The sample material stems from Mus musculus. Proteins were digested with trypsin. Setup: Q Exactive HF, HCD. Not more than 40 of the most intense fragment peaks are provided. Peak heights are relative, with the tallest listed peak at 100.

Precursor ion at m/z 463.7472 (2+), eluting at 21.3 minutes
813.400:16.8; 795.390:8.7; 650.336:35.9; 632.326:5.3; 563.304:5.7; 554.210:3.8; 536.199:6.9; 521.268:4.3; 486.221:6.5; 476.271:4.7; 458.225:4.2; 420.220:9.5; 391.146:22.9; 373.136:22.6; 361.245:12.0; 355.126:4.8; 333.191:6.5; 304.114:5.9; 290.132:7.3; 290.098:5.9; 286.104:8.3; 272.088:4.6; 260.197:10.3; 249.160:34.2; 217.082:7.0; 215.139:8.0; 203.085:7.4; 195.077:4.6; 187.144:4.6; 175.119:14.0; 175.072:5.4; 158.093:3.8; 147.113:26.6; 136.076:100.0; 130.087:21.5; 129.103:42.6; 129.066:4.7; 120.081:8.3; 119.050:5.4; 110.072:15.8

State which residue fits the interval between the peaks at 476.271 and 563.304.
It works out to 87.033, which fits serine (S) (residue mass 87.032).

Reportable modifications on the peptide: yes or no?
Nope.

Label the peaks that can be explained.
147.113  y1 +K
260.197  y2 +I
361.245  y3 +T
476.271  y4 +D
563.304  y5 +S
650.336  y6 +S
813.400  y7 +Y
129.103  y1-H2O
130.087  y1-NH3
632.326  y6-H2O
795.390  y7-H2O
249.160  a2
175.072  int. SS
187.144  int. TI-CO
215.139  int. TI
217.082  int. DT
272.088  int. SSD-H2O
286.104  int. SDT-H2O
290.098  int. SSD
304.114  int. SDT
391.146  int. SSDT
136.076  imm Y

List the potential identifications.
IYSSDTIK, near certain

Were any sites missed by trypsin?
It has none.

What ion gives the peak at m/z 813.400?
Peak m/z 813.400 -> y7: the last 7 residues (YSSDTIK), charge 1+.

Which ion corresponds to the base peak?
The m/z 136.076 peak is imm Y, meaning the immonium ion of tyrosine.